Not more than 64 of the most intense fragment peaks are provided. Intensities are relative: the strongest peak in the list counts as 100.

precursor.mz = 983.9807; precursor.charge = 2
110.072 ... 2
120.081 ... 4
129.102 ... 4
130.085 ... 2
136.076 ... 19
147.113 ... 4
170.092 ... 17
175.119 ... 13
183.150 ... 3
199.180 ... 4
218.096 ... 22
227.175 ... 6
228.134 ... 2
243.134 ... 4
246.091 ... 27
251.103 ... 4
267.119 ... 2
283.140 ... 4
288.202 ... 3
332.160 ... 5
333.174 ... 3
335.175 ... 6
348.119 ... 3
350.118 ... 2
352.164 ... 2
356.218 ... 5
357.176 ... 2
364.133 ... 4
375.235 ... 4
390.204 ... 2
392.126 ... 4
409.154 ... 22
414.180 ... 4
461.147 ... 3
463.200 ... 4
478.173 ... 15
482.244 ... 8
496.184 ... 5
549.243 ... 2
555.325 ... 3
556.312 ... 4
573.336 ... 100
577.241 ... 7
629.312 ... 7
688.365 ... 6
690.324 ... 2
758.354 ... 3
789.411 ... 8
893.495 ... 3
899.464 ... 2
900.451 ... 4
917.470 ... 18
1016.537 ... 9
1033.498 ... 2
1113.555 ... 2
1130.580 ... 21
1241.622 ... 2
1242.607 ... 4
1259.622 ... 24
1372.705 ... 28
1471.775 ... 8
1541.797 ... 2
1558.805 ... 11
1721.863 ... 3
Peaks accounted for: imm. Y (136.076), y1 (175.119), a2 (218.096), internal VQ (228.134), internal LE (243.134), b2 (246.091), internal YS (251.103), y2 (288.202), internal LEN (357.176), y3 (375.235), b3-NH3 (392.126), b3 (409.154), b4-H2O (478.173), b4 (496.184), y5-H2O (555.325), y5-NH3 (556.312), y5 (573.336), b5-H2O (577.241), y6 (688.365), b6-H2O (690.324), y7 (789.411), y8-H2O (899.464), y8 (917.470), y9 (1016.537), y10-NH3 (1113.555), y10 (1130.580), y11-H2O (1241.622), y11-NH3 (1242.607), y11 (1259.622), y12 (1372.705), y13 (1471.775), y14 (1558.805), y15 (1721.863)
Possible sequences: {"NMYSVLENVQTDPTSLR": 0.99}
PTMs: none
Formula: C83H135N23O30S
Monoisotopic mass: 1965.9466 Da
Error: +0.1 ppm
Intensity explained: 77%
Precursor neutral mass: 1965.947 Da

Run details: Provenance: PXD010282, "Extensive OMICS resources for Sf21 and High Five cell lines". Species listed for the study: Spodoptera frugiperda and Trichoplusia ni. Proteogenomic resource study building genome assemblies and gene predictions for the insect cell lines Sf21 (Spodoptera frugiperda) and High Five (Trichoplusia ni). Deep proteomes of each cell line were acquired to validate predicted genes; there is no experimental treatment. Conditions of this sample: strain: Sf21; material: cells; extract: tryptic peptides, high pH reversed-phase prefractionated; method: MaxQuant Andromeda peak list, HCD FTMS. Proteins were proteolysed with trypsin. Fragments with a clear isotope pattern were recalculated as singly charged ions.